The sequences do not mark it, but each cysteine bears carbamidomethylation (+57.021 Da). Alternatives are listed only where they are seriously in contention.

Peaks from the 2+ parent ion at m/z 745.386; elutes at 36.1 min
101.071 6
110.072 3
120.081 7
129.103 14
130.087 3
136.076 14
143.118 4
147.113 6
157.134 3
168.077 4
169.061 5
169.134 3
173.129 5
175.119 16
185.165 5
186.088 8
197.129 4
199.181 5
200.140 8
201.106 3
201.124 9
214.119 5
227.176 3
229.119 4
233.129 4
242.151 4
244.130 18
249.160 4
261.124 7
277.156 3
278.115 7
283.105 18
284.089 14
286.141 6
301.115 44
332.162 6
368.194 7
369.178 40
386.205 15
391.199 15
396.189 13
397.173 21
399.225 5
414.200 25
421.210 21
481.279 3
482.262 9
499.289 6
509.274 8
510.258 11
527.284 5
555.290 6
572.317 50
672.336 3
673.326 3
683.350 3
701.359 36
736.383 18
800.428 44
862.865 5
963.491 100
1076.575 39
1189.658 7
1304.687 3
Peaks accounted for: 101.07: a1, 136.08: imm. Y, 168.08: b2-H2O, 169.06: b2-NH3, 175.12: y1, 186.09: b2, 199.18: internal II-CO, 201.12: internal DI-CO, 227.18: internal II, 229.12: internal DI, 249.16: internal IY-CO, 277.16: internal IY, 283.11: b3-H2O, 284.09: b3-NH3, 286.14: internal GDI, 301.12: b3, 386.21: a4, 396.19: b4-H2O, 397.17: b4-NH3, 399.23: internal GDII, 414.20: b4, 499.29: a5, 509.27: b5-H2O, 510.26: b5-NH3, 527.28: b5, 555.29: y5-NH3, 572.32: y5, 672.34: b6-H2O, 673.33: b6-NH3, 683.35: y6-H2O, 701.36: y6, 736.38: parent-H2O 2+, 800.43: y7, 963.49: y8, 1076.58: y9, 1189.66: y10, 1304.69: y11
Leading candidate: QGDIIYVEPNSVR
P(correct): 99%
Modifications: none; Molecular formula: C65H104N18O22; Matched intensity: 72%; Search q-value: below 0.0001

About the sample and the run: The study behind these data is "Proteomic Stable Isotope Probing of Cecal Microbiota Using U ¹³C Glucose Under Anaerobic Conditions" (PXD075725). Conditions of this sample: organism: mouse cecal microbiota; treatment: 100% U-13C glucose labelling; medium: deoxygenated M9 medium with 0.3 g/L sodium thioglycolate; setting: anaerobic incubation. Digest: trypsin. How were the spectra acquired? On Orbitrap Fusion Lumos, using HCD.